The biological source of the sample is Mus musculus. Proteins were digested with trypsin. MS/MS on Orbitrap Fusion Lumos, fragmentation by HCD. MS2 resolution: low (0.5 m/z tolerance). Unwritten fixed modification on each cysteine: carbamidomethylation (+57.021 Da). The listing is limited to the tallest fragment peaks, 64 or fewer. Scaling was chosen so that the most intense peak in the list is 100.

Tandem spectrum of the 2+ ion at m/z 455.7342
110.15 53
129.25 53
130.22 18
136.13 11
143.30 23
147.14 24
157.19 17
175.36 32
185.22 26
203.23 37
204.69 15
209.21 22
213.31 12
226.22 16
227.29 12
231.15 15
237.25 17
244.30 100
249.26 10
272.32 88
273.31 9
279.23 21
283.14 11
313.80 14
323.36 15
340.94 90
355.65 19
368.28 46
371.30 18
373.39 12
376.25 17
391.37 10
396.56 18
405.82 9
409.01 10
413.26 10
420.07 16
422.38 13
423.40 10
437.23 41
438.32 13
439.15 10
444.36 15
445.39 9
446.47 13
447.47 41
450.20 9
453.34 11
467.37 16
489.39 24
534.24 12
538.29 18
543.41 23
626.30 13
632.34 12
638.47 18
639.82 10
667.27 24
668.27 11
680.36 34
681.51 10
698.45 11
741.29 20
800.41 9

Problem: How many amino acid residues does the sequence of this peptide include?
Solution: Peptide length = 8 residues.

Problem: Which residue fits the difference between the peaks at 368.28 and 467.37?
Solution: Gap: 99.09 | Match: valine (V) | Residue mass: 99.07

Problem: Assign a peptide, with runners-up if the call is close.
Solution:
#1 TEHVAEPK (confidence 99%)

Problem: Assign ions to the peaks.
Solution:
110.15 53 immonium H
129.25 53 y1-H2O
130.22 18 none
136.13 11 none
143.30 23 none
147.14 24 y1
157.19 17 none
175.36 32 none
185.22 26 none
203.23 37 a2
204.69 15 none
209.21 22 none
213.31 12 none
226.22 16 y2-H2O
227.29 12 none
231.15 15 b2
237.25 17 none
244.30 100 y2
249.26 10 none
272.32 88 y5++
273.31 9 none
279.23 21 none
283.14 11 none
313.80 14 none
323.36 15 none
340.94 90 y6++
355.65 19 none
368.28 46 b3
371.30 18 none
373.39 12 y3
376.25 17 none
391.37 10 none
396.56 18 none
405.82 9 none
409.01 10 none
413.26 10 none
420.07 16 none
422.38 13 none
423.40 10 none
437.23 41 none
438.32 13 none
439.15 10 none
444.36 15 y4
445.39 9 none
446.47 13 none
447.47 41 none
450.20 9 none
453.34 11 none
467.37 16 b4
489.39 24 none
534.24 12 none
538.29 18 b5
543.41 23 y5
626.30 13 none
632.34 12 none
638.47 18 none
639.82 10 none
667.27 24 b6
668.27 11 b6 M+1
680.36 34 y6
681.51 10 y6 M+1
698.45 11 none
741.29 20 none
800.41 9 none

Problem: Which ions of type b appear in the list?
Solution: b2, b3, b4, b5 and b6.